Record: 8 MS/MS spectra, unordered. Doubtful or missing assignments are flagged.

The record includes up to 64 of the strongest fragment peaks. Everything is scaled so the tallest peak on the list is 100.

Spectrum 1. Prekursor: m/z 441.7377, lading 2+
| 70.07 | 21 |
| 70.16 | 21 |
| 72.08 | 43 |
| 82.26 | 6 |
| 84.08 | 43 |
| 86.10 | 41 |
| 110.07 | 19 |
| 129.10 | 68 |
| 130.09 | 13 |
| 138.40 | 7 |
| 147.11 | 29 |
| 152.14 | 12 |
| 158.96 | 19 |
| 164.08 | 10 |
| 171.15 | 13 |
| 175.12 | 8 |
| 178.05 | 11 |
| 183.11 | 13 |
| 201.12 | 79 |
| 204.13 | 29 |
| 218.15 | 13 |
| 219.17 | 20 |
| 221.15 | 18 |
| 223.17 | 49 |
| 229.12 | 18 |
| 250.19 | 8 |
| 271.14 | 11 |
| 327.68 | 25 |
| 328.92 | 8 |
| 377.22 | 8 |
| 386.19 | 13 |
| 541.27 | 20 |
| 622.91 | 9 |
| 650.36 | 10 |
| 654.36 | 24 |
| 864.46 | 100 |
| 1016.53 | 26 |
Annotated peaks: 147.11 (y1+ +K), 218.15 (y2+ +A), 541.27 (y4+ +H[Carbamidomethyl]E), 271.14 (y4++), 654.36 (y5+ +L), 327.68 (y5++), 377.22 (y6++ +V), 229.12 (b2+ +EV), 129.10 (y1-H2O+), 130.09 (y1-NH3+), 201.12 (a2+), 72.08 (imm(V)), 84.08 (imm(K-NH3)), 86.10 (imm(L/I)), 110.07 (imm(H))
Suggested sequence: EVLH[Carbamidomethyl]EAK
Reliability: uncertain
Next best: EVLHE[Carbamidomethyl]AK - outside chance

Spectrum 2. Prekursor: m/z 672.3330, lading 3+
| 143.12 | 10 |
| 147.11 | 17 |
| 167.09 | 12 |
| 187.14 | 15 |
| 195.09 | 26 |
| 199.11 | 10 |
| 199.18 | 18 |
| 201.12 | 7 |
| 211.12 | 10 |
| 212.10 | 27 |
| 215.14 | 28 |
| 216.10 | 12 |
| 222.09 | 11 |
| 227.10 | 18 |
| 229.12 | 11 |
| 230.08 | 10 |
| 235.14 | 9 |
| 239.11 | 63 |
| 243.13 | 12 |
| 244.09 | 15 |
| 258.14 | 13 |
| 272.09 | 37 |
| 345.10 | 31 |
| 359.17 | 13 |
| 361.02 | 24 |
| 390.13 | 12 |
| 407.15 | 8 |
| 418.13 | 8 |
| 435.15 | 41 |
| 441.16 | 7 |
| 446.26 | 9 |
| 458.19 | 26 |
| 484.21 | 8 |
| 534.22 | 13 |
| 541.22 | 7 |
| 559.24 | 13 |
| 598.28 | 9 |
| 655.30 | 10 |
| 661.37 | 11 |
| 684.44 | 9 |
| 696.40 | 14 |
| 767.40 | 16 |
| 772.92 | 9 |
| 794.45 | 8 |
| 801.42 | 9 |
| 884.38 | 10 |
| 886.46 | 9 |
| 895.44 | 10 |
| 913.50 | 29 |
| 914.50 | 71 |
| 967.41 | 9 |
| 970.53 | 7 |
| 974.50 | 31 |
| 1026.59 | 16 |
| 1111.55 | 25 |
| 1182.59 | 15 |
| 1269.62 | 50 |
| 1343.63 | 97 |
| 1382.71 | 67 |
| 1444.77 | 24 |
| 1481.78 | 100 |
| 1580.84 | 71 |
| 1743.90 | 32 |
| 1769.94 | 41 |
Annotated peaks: 147.11 (y1+ +K), 446.26 (y4+ +GIE), 696.40 (y6+ +HI), 974.50 (y8+ +YD), 1111.55 (y9+ +H), 1182.59 (y10+ +A), 1269.62 (y11+ +S), 1382.71 (y12+ +L), 1481.78 (y13+ +V), 1580.84 (y14+ +V), 1743.90 (y15+ +Y), 272.09 (b2+ +[Formyl]-NE), 435.15 (b3+ +Y), 534.22 (b4+ +V), 258.14 (y2-H2O+), 418.13 (b3-NH3+), 244.09 (a2+), 407.15 (a3+)
Suggested sequence: [Formyl]-NEYVVLSAHYDHIGIEK
Reliability: favoured

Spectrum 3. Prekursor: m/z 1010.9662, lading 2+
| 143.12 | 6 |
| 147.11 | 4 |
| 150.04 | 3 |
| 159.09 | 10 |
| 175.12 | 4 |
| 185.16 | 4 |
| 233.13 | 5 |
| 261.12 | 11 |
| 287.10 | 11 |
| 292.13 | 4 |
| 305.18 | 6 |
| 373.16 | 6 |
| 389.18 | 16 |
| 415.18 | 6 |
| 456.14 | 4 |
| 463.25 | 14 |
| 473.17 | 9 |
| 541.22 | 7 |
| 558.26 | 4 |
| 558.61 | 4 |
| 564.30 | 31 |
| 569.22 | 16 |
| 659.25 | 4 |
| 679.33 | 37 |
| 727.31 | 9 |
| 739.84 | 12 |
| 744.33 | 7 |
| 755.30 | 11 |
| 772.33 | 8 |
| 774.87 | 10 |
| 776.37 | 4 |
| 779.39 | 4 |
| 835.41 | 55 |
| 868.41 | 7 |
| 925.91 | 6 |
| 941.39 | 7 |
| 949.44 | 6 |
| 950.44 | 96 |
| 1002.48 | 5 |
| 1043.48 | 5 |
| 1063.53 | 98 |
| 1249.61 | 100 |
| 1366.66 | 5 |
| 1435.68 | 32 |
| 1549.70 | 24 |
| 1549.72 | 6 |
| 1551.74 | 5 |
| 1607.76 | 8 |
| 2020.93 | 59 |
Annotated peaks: 147.11 (y1+ +K), 305.18 (y3+ +SA), 463.25 (y5+ +GT), 564.30 (y6+ +T), 679.33 (y7+ +D), 835.41 (y9+ +GV), 950.44 (y10+ +D), 1063.53 (y11+ +I), 1249.61 (y12+ +W), 1435.68 (y13+ +W), 1549.72 (y14+ +N), 925.91 (y17++ +EN[Deamidated]G), 415.18 (b4+), 772.33 (b7+ +GNW), 569.22 (b6-NH3+), 755.30 (b7-NH3+), 941.39 (b8-NH3+), 143.12 (a2+), 744.33 (a7+), 287.10 (internal-N[Deamidated]GN), 373.16 (internal-WW), 159.09 (imm(W))
Suggested sequence: IGEN[Deamidated]GNWWIDGVDTGTSAK
Reliability: secure
Explained intensity: 70% | Cleavages seen: 13 of 18

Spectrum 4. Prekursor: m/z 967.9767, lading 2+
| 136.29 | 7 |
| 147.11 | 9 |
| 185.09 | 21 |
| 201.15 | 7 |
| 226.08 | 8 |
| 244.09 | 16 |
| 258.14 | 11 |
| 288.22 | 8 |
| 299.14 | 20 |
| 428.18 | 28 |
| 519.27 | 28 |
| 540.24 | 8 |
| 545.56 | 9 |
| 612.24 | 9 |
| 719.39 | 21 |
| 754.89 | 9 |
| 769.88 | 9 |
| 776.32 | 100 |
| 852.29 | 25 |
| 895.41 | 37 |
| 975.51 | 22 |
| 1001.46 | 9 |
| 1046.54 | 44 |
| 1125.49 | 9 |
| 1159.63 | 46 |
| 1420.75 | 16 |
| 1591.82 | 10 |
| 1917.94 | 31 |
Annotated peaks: 147.11 (y1+ +K), 519.27 (y4+ +KDE), 719.39 (y6+ +SL), 975.51 (y8+ +QQ), 1046.54 (y9+ +A), 1159.63 (y10+ +L), 1420.75 (y12+ +NF), 185.09 (b2+ +[Formyl]-GV), 299.14 (b3+ +N), 428.18 (b4+ +E), 776.32 (b7+ +SNF), 258.14 (y2-H2O+), 226.08 (internal-NE-H2O), 244.09 (internal-NE)
Suggested sequence: [Formyl]-GVNESNFLAQQSLKDEK
Reliability: probable
Explained intensity: 68% | Cleavages seen: 10 of 16

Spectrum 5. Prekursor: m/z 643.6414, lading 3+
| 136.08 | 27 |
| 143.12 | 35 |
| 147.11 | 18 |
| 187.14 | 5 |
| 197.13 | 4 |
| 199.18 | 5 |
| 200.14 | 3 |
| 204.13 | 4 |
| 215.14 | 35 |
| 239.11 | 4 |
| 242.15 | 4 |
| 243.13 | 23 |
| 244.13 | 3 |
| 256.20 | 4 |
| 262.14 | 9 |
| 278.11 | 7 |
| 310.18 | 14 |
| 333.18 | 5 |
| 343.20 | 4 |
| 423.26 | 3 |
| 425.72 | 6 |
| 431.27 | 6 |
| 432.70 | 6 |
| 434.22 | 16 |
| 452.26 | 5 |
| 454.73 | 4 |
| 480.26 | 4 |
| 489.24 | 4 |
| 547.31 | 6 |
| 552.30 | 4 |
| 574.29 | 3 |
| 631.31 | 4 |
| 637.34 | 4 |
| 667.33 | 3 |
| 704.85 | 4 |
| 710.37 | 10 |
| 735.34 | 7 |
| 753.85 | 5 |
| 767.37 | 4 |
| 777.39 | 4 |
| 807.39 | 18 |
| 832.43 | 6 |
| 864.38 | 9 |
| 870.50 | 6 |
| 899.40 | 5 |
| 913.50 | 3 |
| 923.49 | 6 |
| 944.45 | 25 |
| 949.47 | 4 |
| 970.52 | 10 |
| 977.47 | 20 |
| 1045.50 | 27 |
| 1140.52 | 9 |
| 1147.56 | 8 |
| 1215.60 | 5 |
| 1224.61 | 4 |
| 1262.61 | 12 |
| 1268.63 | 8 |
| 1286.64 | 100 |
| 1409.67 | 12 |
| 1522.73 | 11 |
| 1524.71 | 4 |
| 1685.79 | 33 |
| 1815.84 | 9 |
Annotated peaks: no assignments
Suggested sequence: not identified

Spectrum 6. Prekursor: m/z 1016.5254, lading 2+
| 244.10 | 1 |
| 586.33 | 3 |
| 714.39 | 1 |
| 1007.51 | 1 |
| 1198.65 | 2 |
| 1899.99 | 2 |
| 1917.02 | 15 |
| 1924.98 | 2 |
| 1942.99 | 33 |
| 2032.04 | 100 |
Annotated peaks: 1007.51 (p-NH3++)
Suggested sequence: YPAGISLKPGVKFYTM[Oxidation]DK selected as M+1
Reliability: outside chance

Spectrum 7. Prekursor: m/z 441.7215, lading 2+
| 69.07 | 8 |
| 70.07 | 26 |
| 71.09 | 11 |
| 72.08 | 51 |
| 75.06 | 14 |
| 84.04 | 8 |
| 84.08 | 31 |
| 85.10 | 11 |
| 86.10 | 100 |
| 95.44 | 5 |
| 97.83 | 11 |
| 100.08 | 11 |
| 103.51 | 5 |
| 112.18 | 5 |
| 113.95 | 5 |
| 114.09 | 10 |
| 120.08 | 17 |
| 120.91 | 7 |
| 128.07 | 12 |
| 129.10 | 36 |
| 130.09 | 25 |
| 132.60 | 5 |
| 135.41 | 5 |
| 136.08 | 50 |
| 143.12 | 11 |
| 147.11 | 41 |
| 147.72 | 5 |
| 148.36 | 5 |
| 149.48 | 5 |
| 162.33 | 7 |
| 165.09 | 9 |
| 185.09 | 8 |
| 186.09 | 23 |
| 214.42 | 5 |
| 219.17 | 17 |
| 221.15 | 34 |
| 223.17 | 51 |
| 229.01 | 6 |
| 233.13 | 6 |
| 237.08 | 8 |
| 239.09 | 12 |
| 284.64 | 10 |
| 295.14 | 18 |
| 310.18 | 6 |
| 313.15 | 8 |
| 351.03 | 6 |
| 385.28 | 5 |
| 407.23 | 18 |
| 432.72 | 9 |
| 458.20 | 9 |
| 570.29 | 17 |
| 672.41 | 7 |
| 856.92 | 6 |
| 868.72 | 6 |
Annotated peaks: 147.11 (y1+ +K), 310.18 (y2+ +Y), 407.23 (y3+ +P), 570.29 (y4+ +Y), 128.07 (b1+ +[Formyl]-V), 185.09 (b2+ +G), 313.15 (b3+ +Q), 129.10 (y1-H2O+), 130.09 (y1-NH3+), 295.14 (b3-H2O+), 458.20 (b4-H2O+), 100.08 (a1+), 432.72 (p-H2O++), 70.07 (imm(P)), 72.08 (imm(V)), 84.04 (imm(Q-NH3)), 84.08 (imm(K-NH3)), 136.08 (imm(Y))
Suggested sequence: [Formyl]-VGQYPYK
Reliability: probable
Explained intensity: 45% | Cleavages seen: 6 of 6

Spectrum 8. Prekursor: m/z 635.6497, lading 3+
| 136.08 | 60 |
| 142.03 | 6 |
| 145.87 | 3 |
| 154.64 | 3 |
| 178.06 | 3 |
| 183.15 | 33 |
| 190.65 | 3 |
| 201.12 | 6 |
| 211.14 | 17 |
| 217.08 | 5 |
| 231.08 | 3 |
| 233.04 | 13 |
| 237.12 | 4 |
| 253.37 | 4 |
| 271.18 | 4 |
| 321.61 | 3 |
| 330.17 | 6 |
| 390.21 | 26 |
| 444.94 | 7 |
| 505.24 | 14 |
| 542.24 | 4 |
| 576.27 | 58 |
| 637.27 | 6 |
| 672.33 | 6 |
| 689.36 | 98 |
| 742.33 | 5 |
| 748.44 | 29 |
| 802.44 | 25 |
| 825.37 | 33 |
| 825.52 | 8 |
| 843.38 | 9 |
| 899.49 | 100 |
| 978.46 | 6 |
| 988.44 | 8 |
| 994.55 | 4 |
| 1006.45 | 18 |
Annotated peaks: 390.21 (y3+ +TNR), 505.24 (y4+ +D), 576.27 (y5+ +A), 689.36 (y6+ +L), 802.44 (y7+ +I), 899.49 (y8+ +P), 742.33 (b8+), 843.38 (b9+ +T), 1006.45 (b10+ +Y), 672.33 (y6-NH3+), 825.37 (b9-H2O+), 988.44 (b10-H2O+), 183.15 (internal-PI-CO), 201.12 (internal-VT), 211.14 (internal-PI), 217.08 (internal-DT), 136.08 (imm(Y))
Suggested sequence: NN[Deamidated]GGIEGVTYPILADTNR
Reliability: uncertain
Next best: N[Deamidated]NGGIEGVTYPILADTNR - outside chance

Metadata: Origin (species): Flavobacterium johnsoniae. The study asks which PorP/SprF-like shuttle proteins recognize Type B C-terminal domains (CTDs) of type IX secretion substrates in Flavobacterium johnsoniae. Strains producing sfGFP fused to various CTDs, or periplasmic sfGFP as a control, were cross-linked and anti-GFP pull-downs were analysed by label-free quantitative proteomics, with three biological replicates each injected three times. The protease here was trypsin. Analysis was carried out on Q Exactive Plus. Processing: isotope clusters collapsed and converted to charge 1; other peaks left as measured.